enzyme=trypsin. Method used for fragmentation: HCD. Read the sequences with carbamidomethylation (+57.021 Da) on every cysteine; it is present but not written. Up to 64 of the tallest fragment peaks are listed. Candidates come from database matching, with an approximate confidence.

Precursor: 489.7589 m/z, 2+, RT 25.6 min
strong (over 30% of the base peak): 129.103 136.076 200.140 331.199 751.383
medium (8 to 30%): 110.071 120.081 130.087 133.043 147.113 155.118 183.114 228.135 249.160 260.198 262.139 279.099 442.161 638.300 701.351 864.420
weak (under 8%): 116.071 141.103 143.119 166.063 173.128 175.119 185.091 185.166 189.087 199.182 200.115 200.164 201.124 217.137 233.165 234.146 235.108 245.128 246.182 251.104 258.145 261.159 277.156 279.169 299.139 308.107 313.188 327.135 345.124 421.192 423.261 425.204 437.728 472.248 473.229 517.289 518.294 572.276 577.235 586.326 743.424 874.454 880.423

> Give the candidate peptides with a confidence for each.
NIIFCPSK
Estimated probability: 0.98

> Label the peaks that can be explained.
147.113: y1 +K | 234.146: y2 +S | 331.199: y3 +P | 638.300: y5 +FC | 751.383: y6 +I | 228.135: b2 +NI | 129.103: y1-H2O | 130.087: y1-NH3 | 313.188: y3-H2O | 200.140: a2 | 185.091: int PS | 233.165: int IF-CO | 261.159: int IF | 308.107: int FC | 345.124: int CPS | 421.192: int IFC | 120.081: imm. F | 133.043: imm. C(cam)
Likely interfering peptide: IYDYYLK [z=2] - 260.198: y2 | 277.156: b2 | 423.261: y3 | 586.326: y4 | 701.351: y5 | 864.420: y6